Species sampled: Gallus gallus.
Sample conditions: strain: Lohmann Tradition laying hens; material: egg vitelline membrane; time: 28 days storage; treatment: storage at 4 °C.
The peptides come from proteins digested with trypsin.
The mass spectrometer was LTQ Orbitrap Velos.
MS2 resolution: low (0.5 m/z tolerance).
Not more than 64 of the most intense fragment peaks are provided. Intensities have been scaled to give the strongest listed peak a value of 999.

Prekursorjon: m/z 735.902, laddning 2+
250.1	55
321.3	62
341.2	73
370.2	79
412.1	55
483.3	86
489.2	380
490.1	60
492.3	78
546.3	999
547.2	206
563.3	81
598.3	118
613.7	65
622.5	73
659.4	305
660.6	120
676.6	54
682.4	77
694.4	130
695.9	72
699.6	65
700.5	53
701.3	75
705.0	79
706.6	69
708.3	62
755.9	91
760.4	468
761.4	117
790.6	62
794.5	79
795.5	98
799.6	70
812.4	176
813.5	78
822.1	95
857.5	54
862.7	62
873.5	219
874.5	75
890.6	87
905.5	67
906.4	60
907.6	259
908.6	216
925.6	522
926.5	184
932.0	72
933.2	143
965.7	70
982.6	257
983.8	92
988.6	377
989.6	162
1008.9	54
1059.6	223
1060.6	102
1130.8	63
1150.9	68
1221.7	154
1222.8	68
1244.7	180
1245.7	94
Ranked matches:
- LINAADLTLGPAACK [firm, 99%]
PTMs: none | Molecular formula: C64H111N17O20S | Matched intensity: 74% | Bonds covered: 11 of 14 | Species: Gallus gallus | Precursor neutral mass: 1469.789 Da
Explained peaks:
250.1 y2
321.3 y3
341.2 b3
483.3 b5
489.2 y5
490.1 y5 isotope
546.3 y6
547.2 y6 isotope
598.3 b6
659.4 y7
660.6 y7 isotope
694.4 b7-NH3
760.4 y8
761.4 y8 isotope
794.5 b8-H2O
795.5 b8-NH3
812.4 b8
813.5 b8 isotope
873.5 y9
874.5 y9 isotope
907.6 b9-H2O
925.6 b9
926.5 b9 isotope
965.7 b10-NH3
982.6 b10
988.6 y10
989.6 y10 isotope
1059.6 y11
1060.6 y11 isotope
1130.8 y12
1221.7 b13
1222.8 b13 isotope
1244.7 y13
1245.7 y13 isotope